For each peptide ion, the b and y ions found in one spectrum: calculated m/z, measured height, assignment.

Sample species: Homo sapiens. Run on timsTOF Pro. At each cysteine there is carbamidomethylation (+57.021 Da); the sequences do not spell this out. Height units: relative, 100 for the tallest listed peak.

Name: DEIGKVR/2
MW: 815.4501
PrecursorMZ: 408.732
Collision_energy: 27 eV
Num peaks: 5
274.187 24 y(2)
402.282 22 y(3)
459.304 46 y(4)
572.388 100 y(5)
701.430 17 y(6)

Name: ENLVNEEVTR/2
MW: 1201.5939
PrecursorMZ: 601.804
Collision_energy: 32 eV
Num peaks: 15
244.093 8 b(2)
276.167 5 y(2)
357.177 14 b(3)
375.235 8 y(3)
456.245 3 b(4)
504.278 15 y(4)
570.288 3 b(5)
633.320 28 y(5)
699.331 3 b(6)
747.363 100 y(6)
828.373 2 b(7)
846.432 46 y(7)
927.442 1 b(8)
959.516 17 y(8)
1073.559 2 y(9)

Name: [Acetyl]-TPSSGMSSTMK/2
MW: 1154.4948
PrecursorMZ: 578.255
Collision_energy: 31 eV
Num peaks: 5
415.182 51 b(4)
553.265 50 y(5)
684.305 31 y(6)
741.327 100 y(7)
1012.444 35 y(10)

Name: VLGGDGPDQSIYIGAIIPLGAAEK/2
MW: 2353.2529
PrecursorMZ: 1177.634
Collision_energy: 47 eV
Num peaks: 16
276.155 100 y(2)
475.251 47 y(5)
588.335 50 y(6)
685.388 73 y(7)
711.331 18 b(8)
798.472 52 y(8)
839.389 34 b(9)
911.556 8 y(9)
926.421 19 b(10)
982.593 69 y(10)
1039.505 61 b(11)
1039.615 36 y(11)
1152.699 44 y(12)
1202.569 24 b(12)
1315.762 26 y(13)
1443.711 47 b(15)

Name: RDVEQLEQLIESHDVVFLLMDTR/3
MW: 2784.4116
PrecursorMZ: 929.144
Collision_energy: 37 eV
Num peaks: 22
276.167 69 y(2)
391.194 77 y(3)
499.749 100 b(8)^2+
500.246 85 b(4)
628.305 53 b(5)
635.318 71 y(5)
673.350 43 y(11)^2+
716.866 91 y(12)^2+
741.389 36 b(6)
748.402 62 y(6)
837.930 25 y(14)^2+
846.913 97 b(14)^2+
895.471 67 y(7)
896.447 77 b(15)^2+
994.539 61 y(8)
1076.058 62 b(18)^2+
1093.607 79 y(9)
1111.574 51 b(9)
1132.600 97 b(19)^2+
1224.658 35 b(10)
1255.633 65 b(21)^2+
1353.701 41 b(11)

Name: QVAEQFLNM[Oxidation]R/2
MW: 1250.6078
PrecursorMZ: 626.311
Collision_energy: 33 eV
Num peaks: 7
322.154 83 y(2)
436.197 65 y(3)
549.281 57 y(4)
696.350 54 y(5)
824.408 100 y(6)
953.451 58 y(7)
1024.488 53 y(8)

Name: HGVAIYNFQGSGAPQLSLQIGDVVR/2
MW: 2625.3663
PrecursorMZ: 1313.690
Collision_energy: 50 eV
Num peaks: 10
365.193 100 b(4)
478.277 96 b(5)
641.341 85 b(6)
899.531 84 y(8)
902.452 11 b(8)
986.563 71 y(9)
1030.510 21 b(9)
1099.647 52 y(10)
1302.623 13 b(13)
1324.758 78 y(12)

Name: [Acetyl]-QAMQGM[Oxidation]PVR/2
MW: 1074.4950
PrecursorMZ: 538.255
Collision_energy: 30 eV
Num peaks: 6
274.187 100 y(2)
575.297 10 y(5)
703.356 98 y(6)
802.322 34 b(7)
834.396 60 y(7)
905.433 67 y(8)

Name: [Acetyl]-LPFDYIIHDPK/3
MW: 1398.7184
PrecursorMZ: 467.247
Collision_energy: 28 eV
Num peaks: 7
244.166 27 y(2)
361.713 30 y(6)^2+
496.251 22 y(4)
609.336 100 y(5)
678.313 23 b(5)
722.420 13 y(6)
885.483 20 y(7)

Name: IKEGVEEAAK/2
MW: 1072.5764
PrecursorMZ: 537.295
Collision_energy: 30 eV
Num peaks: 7
418.230 22 y(4)
547.272 22 y(5)
646.341 31 y(6)
656.361 25 b(6)
703.362 41 y(7)
832.405 100 y(8)
960.500 54 y(9)

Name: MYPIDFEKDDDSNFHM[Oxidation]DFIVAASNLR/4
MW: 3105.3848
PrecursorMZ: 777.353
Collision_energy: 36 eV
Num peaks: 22
365.714 67 y(7)^2+
489.278 54 y(4)
553.304 49 y(10)^2+
560.315 53 y(5)
570.258 60 b(9)^2+
631.352 100 y(6)
730.421 71 y(7)
767.343 48 b(6)
843.505 47 y(8)
869.422 50 y(15)^2+
926.936 78 y(16)^2+
927.886 73 b(15)^2+
984.449 6 y(17)^2+
1024.481 39 b(8)
1041.963 6 y(18)^2+
1105.600 57 y(10)
1106.010 14 y(19)^2+
1188.993 44 b(19)^2+
1252.635 44 y(11)
1254.535 5 b(10)
1301.579 43 y(22)^2+
1358.121 53 y(23)^2+

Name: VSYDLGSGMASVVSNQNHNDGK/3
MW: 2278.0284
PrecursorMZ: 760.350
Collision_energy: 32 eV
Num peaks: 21
433.204 59 y(4)
465.198 44 b(4)
570.263 58 y(5)
578.282 93 b(5)
606.292 96 y(11)^2+
684.306 45 y(6)
722.336 49 b(7)
750.847 89 y(14)^2+
779.357 100 b(8)
779.357 45 y(15)^2+
812.365 63 y(7)
822.873 37 y(16)^2+
851.384 52 y(17)^2+
907.926 47 y(18)^2+
926.407 18 y(8)
965.440 77 y(19)^2+
1013.440 73 y(9)
1046.971 38 y(20)^2+
1090.487 44 y(21)^2+
1211.576 31 y(11)
1298.608 35 y(12)

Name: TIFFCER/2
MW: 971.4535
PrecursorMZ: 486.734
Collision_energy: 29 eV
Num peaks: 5
304.162 10 y(2)
464.192 21 y(3)
611.261 69 y(4)
758.329 100 y(5)
871.413 4 y(6)

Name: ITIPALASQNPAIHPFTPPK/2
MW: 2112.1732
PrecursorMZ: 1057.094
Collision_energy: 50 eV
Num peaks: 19
341.218 100 y(3)
425.276 38 b(4)
496.313 32 b(5)
589.334 52 y(5)
680.434 47 b(7)
686.387 43 y(6)
767.466 45 b(8)
823.446 38 y(7)
895.525 6 b(9)
936.530 40 y(8)
1009.568 49 b(10)
1104.620 53 y(10)
1177.658 47 b(12)
1218.663 43 y(11)
1290.742 29 b(13)
1427.801 53 b(14)
1433.754 25 y(13)
1504.791 21 y(14)
1688.912 6 y(16)